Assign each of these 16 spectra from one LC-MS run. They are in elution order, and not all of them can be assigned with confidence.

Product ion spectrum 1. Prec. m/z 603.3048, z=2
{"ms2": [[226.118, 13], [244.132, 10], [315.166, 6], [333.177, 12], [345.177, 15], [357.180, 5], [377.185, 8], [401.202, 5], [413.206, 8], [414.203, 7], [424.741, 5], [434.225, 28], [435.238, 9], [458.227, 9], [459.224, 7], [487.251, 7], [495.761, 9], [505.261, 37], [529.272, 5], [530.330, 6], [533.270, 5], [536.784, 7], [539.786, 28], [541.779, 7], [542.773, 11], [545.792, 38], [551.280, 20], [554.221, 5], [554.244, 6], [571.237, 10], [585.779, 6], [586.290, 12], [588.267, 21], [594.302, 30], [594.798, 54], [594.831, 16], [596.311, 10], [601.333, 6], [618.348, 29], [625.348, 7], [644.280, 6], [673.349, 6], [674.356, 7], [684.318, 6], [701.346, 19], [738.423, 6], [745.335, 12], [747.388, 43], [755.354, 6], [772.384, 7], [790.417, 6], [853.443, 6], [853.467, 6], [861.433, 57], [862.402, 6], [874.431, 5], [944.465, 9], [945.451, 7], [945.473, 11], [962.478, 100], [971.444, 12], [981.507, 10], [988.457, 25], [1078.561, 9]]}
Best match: none found

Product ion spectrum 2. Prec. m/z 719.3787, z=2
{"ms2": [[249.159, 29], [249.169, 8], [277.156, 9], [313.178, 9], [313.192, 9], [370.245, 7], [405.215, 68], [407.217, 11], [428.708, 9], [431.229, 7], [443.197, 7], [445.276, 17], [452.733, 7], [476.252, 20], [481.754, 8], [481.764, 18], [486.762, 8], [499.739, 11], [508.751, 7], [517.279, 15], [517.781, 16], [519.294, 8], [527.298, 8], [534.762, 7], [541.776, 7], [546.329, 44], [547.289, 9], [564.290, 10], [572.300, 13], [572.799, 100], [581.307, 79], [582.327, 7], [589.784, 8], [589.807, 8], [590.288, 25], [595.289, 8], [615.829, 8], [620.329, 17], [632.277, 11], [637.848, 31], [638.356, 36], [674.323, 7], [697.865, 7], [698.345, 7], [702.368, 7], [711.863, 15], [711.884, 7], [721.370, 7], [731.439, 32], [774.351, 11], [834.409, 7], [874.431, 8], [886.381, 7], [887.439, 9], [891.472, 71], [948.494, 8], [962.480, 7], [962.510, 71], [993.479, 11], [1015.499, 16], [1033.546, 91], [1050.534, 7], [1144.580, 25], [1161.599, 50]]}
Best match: YIQAAC[+57.0215]K[+57.0215]TGQIK [0.90]
Peak annotations:
249.159 a2
277.156 b2
370.245 y3-H2O
405.215 b3
445.276 y4
476.252 b4
481.754 y8^2
517.279 y9^2
517.781 y9^2 iso1
519.294 a5
546.329 y5
547.289 b5
572.300 y10-H2O^2
572.799 y10-NH3^2
581.307 y10^2
589.784 b10^2
637.848 y11^2
731.439 y6
874.431 b7-H2O
891.472 y7
962.510 y8
993.479 b8
1033.546 y9
1144.580 y10-NH3
1161.599 y10

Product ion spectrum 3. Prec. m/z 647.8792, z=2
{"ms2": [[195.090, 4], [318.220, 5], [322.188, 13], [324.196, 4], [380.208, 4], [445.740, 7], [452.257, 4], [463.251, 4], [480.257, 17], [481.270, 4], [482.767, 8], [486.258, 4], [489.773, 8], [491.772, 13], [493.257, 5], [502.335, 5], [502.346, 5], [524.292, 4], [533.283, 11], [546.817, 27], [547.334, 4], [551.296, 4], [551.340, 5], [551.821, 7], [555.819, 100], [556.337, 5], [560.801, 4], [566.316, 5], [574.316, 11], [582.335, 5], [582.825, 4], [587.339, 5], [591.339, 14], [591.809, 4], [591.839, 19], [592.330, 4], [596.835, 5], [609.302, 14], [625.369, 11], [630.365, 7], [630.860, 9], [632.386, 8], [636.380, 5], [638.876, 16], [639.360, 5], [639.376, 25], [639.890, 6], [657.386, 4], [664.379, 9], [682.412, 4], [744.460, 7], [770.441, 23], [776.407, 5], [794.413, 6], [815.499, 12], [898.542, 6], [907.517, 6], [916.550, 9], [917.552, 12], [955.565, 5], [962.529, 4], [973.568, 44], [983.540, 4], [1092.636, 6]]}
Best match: LAHGTALEK[+57.0215]LGK [0.85]
Peak annotations:
195.090 int(HG)
322.188 b3
480.257 b5
489.773 b9^2
502.335 y4
533.283 b6-H2O
546.817 y10-H2O^2
551.296 b6
555.819 y10^2
566.316 b11-NH3^2
582.335 y11-H2O^2
582.825 y11-NH3^2
591.339 y11^2
591.839 y11^2 iso1
636.380 a7
638.876 prec-H2O^2
639.360 prec-NH3^2
639.376 prec-H2O^2 iso1
664.379 b7
744.460 y6
815.499 y7
898.542 y8-H2O
916.550 y8
955.565 y9-H2O
973.568 y9

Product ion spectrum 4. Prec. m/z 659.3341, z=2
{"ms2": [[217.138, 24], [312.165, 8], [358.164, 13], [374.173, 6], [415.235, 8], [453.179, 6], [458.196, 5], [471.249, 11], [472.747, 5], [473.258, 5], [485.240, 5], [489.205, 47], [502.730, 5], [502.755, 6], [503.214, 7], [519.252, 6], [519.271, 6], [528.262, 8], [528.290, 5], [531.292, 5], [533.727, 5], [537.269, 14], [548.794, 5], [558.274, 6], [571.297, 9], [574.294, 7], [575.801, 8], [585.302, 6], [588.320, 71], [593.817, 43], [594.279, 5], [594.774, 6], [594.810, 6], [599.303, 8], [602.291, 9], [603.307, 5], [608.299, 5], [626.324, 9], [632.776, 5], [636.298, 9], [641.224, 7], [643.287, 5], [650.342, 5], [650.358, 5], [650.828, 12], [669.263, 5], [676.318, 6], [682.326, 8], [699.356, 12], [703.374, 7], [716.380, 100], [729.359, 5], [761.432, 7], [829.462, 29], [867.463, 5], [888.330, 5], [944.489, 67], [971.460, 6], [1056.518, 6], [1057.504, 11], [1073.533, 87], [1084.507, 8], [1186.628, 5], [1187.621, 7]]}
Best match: MLEDIQGNNKR [0.75]
Peak annotations:
217.138 a2
374.173 b3
415.235 y7^2
472.747 y8^2
489.205 b4
528.262 y9-H2O^2
531.292 y4
537.269 y9^2
571.297 y5-NH3
574.294 a5
585.302 y10-NH3^2
588.320 y5
593.817 y10^2
602.291 b5
650.828 prec-NH3^2
699.356 y6-NH3
716.380 y6
829.462 y7
944.489 y8
1056.518 y9-NH3
1073.533 y9
1186.628 y10

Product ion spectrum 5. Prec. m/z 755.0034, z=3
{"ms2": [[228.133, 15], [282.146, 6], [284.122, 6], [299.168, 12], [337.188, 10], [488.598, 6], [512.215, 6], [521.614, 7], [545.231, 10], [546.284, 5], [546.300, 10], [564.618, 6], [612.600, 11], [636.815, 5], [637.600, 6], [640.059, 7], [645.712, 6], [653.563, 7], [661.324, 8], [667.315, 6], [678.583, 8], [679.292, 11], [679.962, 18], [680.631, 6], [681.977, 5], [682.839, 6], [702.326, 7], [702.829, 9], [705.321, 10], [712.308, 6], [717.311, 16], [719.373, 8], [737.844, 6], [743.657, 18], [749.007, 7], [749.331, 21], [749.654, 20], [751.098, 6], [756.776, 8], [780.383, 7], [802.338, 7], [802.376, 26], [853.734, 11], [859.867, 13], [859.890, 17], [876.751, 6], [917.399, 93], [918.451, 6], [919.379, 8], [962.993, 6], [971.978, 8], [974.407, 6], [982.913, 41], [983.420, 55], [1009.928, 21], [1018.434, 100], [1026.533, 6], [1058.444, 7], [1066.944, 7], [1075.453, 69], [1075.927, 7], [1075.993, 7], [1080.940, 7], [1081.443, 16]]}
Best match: INAMDEEANEEQVD[+14.0157]DKENR [0.10]; alternatively INAMDE[+14.0157]EANEEQVDDKENR [0.05]; alternatively INAMDEE[+14.0157]ANEEQVDDKENR [0.05]; alternatively INAMDEEANE[+14.0157]EQVDDKENR [0.05]
The site of the modification is ambiguous.
Peak annotations (best match):
228.133 b2
282.146 b3-NH3
299.168 b3
545.231 b5
546.300 y4
661.324 y5
679.292 y17^3
749.007 prec-H2O^3
749.331 prec-NH3^3
859.867 y14^2
917.399 y15^2
974.407 y16-NH3^2
982.913 y16^2
983.420 y16^2 iso1
1009.928 y17-NH3^2
1018.434 y17^2
1066.944 y18-NH3^2
1075.453 y18^2

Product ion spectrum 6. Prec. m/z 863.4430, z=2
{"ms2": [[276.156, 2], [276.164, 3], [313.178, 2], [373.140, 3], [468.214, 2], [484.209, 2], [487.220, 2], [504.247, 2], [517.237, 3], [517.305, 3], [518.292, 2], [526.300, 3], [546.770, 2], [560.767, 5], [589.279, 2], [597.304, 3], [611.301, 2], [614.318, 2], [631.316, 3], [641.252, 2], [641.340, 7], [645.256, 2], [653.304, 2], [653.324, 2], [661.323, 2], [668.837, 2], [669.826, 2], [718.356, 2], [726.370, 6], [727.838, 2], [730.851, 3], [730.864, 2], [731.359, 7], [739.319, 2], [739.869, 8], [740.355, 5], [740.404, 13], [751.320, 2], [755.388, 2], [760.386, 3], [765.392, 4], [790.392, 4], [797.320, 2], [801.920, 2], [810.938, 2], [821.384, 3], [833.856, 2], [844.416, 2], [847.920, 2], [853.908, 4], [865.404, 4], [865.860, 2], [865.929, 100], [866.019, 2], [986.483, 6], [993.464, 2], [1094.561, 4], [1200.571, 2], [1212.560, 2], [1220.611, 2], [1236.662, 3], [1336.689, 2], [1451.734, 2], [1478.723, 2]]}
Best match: RIQQDVPEGADQIEK [0.99]
Peak annotations:
276.156 y2
517.305 y4
614.318 y5-H2O
641.340 b5
740.404 b6
760.386 y7
790.392 b14^2
986.483 y9
1094.561 b10
1200.571 y11

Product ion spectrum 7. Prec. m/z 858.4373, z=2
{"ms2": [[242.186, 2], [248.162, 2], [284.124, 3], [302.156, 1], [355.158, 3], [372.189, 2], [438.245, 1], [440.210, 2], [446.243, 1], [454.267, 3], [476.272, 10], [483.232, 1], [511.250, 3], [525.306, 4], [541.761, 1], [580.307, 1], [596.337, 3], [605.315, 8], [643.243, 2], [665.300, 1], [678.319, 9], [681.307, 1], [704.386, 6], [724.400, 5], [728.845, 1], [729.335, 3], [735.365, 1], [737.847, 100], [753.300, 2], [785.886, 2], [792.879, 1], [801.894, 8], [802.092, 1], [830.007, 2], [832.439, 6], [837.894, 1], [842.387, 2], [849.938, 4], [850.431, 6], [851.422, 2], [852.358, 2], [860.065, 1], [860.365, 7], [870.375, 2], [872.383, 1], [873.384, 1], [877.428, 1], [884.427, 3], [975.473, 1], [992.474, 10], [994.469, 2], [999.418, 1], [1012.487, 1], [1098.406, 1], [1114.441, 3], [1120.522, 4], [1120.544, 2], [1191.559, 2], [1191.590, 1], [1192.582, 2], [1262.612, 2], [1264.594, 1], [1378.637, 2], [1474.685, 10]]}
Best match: LKPN[+0.9840]ASKC[+57.0215]EPNDITK [0.95]
Peak annotations:
242.186 b2
248.162 y2
284.124 int(PN[+0.9840]A)
454.267 b4
476.272 y4
525.306 b5
678.319 b12^2
728.845 y13-H2O^2
729.335 y13-NH3^2
737.847 y13^2
792.879 y14-H2O^2
801.894 y14^2
1012.487 b9-NH3
1191.559 y10
1262.612 y11
1474.685 y13

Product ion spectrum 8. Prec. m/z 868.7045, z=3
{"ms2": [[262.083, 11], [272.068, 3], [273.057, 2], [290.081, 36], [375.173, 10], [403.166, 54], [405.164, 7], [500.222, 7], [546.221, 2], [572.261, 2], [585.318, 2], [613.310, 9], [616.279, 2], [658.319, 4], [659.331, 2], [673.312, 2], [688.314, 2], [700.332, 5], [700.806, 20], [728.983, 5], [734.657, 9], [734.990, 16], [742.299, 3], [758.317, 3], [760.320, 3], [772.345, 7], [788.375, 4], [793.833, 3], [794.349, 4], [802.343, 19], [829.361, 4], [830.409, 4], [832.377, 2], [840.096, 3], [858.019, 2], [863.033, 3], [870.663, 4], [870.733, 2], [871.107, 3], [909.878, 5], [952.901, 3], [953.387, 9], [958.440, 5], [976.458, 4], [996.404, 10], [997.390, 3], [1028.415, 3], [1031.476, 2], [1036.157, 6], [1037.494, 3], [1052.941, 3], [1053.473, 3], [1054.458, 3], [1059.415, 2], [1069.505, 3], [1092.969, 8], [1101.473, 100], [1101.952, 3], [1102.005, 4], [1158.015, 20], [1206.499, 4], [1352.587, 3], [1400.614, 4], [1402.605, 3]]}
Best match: C[+57.0215]EIPVSSC[+71.0371]AADPC[+57.0215]GQGNEC[+57.0215]HTLK [0.35]
Peak annotations:
262.083 a2
272.068 b2-H2O
290.081 b2
375.173 a3
403.166 b3
500.222 b4
572.261 y10^2
616.279 int(PVSSC[+71.0371]A)
700.806 y12^2
758.317 y13^2
772.345 y21^3
793.833 y14^2
829.361 y15^2
863.033 prec-NH3^3
958.440 y8
1052.941 y19^2
1092.969 y20-NH3^2
1101.473 y20^2
1158.015 y21^2
1400.614 y12

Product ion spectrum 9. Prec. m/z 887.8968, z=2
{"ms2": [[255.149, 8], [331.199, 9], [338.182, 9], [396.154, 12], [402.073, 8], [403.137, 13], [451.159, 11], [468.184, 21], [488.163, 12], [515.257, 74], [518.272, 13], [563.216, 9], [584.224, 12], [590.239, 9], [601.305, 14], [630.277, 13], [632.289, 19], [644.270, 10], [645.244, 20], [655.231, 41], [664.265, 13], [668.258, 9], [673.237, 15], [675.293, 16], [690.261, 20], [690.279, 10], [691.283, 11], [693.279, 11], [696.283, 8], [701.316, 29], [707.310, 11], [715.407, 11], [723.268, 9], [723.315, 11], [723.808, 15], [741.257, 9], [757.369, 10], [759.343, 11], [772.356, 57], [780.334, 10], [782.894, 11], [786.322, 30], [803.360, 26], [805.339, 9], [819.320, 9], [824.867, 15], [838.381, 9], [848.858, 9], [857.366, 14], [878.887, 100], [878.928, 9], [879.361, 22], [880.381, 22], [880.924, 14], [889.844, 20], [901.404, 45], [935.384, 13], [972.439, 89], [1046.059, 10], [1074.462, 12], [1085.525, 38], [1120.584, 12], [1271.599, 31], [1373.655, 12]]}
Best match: not identified

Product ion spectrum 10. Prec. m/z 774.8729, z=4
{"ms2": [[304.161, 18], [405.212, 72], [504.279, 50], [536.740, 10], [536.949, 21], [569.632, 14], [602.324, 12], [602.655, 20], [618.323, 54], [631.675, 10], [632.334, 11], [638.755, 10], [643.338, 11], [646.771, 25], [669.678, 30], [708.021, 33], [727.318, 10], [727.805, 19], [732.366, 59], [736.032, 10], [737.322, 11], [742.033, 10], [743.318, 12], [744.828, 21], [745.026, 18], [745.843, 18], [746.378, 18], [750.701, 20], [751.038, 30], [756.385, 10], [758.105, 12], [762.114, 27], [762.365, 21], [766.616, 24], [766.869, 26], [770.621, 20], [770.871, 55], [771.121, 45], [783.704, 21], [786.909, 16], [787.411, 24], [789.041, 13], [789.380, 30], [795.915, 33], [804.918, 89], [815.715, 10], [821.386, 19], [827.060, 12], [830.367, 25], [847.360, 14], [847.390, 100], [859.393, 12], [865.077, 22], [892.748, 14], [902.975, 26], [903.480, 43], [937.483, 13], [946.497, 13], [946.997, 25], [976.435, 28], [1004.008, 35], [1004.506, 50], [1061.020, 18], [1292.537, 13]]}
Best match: NAALHEIGNIVH[+15.9949]HSVPVSDNEDNNVTER [0.20]; alternatively NAALH[+15.9949]EIGNIVHHSVPVSDNEDNNVTER [0.15]
The site of the modification is ambiguous.
Peak annotations (best match):
304.161 y2
405.212 y3
504.279 y4
536.740 y9-H2O^2
536.949 b15^3
602.324 b17^3
602.655 b17^3 iso1
618.323 y5
643.338 b12^2
646.771 y11^2
669.678 b19^3
732.366 y6
744.828 y13^2
746.378 b14-H2O^2
750.701 b21^3
751.038 b21^3 iso1
770.621 prec-NH3^4
770.871 prec-NH3^4 iso1
771.121 prec-NH3^4 iso2
789.041 b22^3
789.380 b8-NH3
795.915 b15-H2O^2
804.918 b15^2
827.060 b23^3
830.367 y7-NH3
847.390 y7
865.077 b24^3
902.975 b17^2
903.480 b17^2 iso1
937.483 b18-H2O^2
946.497 b18^2
946.997 b18^2 iso1
976.435 y8
1004.008 b19^2
1004.506 b19^2 iso1
1061.020 b20^2
1292.537 y11

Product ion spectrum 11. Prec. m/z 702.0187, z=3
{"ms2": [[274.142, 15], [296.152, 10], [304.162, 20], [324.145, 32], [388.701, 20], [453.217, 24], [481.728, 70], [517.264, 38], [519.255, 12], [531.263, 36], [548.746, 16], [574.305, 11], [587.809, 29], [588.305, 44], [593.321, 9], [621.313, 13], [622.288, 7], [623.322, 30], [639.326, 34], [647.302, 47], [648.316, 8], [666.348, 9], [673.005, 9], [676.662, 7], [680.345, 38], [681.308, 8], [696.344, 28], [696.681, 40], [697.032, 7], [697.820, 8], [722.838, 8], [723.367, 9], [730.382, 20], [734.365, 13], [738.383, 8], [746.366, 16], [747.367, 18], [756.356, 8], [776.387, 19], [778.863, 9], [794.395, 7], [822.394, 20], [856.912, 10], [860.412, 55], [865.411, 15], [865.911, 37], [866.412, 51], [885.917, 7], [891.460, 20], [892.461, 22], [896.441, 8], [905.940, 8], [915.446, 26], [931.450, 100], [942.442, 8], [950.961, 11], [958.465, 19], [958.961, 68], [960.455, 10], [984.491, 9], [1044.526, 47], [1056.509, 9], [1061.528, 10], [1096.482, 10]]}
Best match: YRRDNVQGTVVAGGNGNGNR [0.20]; alternatively QLAC[+57.0215]RFHPEAVLVEDYR selected as M+1 [0.10]
The evidence is split between these peptides.
Peak annotations (best match):
296.152 b4^2
696.344 prec-NH3^3
696.681 prec-NH3^3 iso1
794.395 b15^2
915.446 y10

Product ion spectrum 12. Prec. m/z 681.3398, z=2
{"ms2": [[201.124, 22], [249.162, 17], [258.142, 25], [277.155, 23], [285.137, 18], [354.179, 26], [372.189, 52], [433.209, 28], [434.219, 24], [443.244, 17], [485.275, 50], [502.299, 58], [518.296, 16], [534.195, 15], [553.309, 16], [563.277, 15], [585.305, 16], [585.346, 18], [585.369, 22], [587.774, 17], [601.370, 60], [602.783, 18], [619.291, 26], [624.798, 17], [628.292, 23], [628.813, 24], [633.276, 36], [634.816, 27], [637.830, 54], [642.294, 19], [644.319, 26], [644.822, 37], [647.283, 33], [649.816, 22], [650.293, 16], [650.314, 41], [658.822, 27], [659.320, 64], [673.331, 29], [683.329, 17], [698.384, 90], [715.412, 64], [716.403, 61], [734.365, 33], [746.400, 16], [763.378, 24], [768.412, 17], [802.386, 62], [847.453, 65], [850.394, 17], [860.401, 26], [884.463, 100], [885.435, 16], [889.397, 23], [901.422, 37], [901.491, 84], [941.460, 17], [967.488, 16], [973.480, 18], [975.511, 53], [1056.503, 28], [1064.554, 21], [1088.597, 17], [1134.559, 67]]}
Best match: D[-18.0106]ISYWNVINQK [0.50]; alternatively DIS[-18.0106]YWNVINQK [0.35]
The site of the modification is ambiguous.
Peak annotations (best match):
258.142 y2-NH3
372.189 y3-NH3
485.275 y4-NH3
502.299 y4
601.370 y5
619.291 a5
647.283 b5
698.384 y6-NH3
715.412 y6
860.401 b7
884.463 y7-NH3
901.491 y7
973.480 b8
1064.554 y8
1134.559 y9-NH3

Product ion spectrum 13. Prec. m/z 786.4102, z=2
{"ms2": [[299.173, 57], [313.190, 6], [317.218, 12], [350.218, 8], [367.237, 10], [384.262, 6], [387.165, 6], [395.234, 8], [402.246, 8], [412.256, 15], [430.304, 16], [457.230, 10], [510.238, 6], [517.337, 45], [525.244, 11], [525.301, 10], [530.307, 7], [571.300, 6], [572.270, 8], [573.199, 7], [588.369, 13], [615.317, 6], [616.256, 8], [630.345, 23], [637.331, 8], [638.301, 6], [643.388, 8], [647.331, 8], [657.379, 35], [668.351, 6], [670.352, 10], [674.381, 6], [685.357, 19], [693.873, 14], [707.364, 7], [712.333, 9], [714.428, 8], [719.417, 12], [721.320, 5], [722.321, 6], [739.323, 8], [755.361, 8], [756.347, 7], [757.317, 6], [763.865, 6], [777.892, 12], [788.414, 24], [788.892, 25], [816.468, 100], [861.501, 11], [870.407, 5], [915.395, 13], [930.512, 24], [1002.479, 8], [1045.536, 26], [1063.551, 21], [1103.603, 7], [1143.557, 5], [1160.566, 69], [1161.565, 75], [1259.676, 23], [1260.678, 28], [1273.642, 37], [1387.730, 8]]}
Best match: unknown

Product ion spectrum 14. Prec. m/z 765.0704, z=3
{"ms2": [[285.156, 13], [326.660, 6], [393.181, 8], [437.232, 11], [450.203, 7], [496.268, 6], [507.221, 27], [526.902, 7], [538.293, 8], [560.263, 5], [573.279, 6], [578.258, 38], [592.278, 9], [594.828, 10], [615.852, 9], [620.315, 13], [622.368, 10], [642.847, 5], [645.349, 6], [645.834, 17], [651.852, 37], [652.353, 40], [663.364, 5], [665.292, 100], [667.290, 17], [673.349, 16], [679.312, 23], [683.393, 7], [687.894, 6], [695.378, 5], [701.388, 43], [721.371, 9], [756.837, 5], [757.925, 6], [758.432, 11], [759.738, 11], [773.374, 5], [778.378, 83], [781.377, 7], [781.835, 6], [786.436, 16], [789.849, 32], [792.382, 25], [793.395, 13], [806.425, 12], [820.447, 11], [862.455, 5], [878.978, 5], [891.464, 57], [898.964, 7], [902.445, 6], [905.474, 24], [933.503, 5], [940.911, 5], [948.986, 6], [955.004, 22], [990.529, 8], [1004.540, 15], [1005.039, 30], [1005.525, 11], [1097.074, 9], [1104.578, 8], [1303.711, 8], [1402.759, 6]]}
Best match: VGQVLWHPSALNVLLSAGGDMK selected as M+1 [0.85]
Peak annotations:
285.156 b3
393.181 y3
437.232 y9-H2O^2
450.203 y4
507.221 y5
538.293 b10^2
578.258 y6
594.828 b11^2
642.847 b12-H2O^2
651.852 b12^2
652.353 b12^2 iso1
665.292 y7
683.393 b6
701.388 b13^2
757.925 b14^2
758.432 b14^2 iso1
778.378 y8
820.447 b7
891.464 y9
955.004 y18^2
990.529 y10
1004.540 b9
1097.074 y21^2
1104.578 y11

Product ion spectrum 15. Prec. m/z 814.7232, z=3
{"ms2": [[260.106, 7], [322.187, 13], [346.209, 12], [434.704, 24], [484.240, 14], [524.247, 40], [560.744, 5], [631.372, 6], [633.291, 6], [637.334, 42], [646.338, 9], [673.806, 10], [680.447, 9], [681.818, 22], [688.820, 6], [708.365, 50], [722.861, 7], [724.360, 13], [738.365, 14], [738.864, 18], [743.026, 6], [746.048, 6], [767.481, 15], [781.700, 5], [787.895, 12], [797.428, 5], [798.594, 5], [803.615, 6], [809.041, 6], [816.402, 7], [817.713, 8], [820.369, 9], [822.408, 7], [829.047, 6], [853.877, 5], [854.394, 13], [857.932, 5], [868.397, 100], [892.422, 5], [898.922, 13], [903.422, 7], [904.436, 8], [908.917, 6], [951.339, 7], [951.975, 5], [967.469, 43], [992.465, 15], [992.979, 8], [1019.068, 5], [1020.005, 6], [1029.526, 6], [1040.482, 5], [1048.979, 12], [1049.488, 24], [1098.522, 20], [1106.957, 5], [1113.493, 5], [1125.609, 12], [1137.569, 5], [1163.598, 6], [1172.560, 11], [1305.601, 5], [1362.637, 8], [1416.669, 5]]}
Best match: not identified

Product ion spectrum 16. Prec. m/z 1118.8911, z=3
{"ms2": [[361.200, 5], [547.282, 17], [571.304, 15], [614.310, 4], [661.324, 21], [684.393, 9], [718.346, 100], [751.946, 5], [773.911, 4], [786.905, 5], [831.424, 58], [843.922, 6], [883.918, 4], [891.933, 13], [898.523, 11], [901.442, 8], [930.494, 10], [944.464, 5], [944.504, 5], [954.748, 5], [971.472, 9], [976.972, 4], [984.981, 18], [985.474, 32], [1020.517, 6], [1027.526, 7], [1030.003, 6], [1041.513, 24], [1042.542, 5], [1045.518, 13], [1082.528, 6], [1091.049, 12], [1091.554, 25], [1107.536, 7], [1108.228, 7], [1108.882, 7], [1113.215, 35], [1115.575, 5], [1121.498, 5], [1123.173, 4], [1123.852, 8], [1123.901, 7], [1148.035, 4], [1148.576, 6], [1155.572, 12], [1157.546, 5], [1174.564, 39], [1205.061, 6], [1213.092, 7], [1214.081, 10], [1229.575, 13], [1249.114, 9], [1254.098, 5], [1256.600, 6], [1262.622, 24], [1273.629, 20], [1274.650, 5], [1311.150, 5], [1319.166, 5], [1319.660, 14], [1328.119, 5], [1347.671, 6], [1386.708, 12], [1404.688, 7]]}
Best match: LLNETIGRPESSEQNNWLVEDVIGNWWR [0.99]
Peak annotations:
361.200 y2
547.282 y3
571.304 b5
661.324 y4
684.393 b6
718.346 y5
786.905 y12^2
831.424 y6
843.922 y13^2
891.933 b16^2
930.494 y7
984.981 b17^2
1027.526 y8-H2O
1041.513 b18^2
1045.518 y8
1082.528 b19-NH3^2
1091.049 b19^2
1091.554 b19^2 iso1
1107.536 y18-H2O^2
1113.215 prec-NH3^3
1155.572 b20^2
1157.546 y9-NH3
1174.564 y9
1213.092 b21^2
1229.575 y20^2
1254.098 b22-NH3^2
1256.600 y10-NH3
1262.622 b22^2
1273.629 y10
1319.166 b23^2
1319.660 b23^2 iso1
1347.671 b24^2
1386.708 y11
1404.688 b25^2

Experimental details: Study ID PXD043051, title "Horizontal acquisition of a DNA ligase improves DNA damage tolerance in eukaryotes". Taxonomy: Adineta vaga. Recorded for this sample: material: whole animal soluble protein extract. Protease: trypsin. MS instrument: timsTOF Pro.